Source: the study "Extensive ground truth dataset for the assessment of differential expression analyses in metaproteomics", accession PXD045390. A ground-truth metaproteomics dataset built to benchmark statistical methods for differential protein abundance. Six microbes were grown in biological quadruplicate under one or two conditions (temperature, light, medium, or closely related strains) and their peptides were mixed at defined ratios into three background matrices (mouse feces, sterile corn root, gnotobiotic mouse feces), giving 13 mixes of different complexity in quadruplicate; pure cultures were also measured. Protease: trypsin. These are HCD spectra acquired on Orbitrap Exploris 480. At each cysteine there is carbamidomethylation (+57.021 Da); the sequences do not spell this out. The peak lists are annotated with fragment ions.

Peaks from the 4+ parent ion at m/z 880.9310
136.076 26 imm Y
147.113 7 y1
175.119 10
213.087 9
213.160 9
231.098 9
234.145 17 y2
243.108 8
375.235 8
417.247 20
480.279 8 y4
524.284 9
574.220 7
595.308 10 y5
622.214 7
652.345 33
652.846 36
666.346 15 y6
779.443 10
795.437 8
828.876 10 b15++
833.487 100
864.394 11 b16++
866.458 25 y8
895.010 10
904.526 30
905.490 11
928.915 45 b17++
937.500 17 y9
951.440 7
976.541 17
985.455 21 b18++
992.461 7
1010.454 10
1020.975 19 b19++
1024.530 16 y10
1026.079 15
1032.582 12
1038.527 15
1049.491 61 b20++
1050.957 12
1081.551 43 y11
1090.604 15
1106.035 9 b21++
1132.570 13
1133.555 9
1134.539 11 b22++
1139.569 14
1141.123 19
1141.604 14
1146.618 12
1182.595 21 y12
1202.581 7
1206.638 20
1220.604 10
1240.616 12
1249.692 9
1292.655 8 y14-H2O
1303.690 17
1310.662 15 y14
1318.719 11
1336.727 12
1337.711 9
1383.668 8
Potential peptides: {"GGHECVVYDARPESVAELAGLGATGSASLADFVSK": 0.99}
Calculated mass: 3519.6940 Da; Matched intensity: 39%; Cleavages seen: 18 of 34; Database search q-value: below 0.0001; Measured neutral mass: 3519.695 Da; Order taken from the database: G1-V15, S28-L29, F32-V33
Apparently also in the isolation window: ETMTEVYRPLYLNQAPLVFTTR, 3+, precursor 881.46. Ions: 175.119 (y1) | 231.098 (b2) | 524.284 (y4) | 833.487 (y7) | 904.526 (y8) | 1010.454 (b8) | 1032.582 (y9) | 1220.604 (b10) | 1383.668 (b11)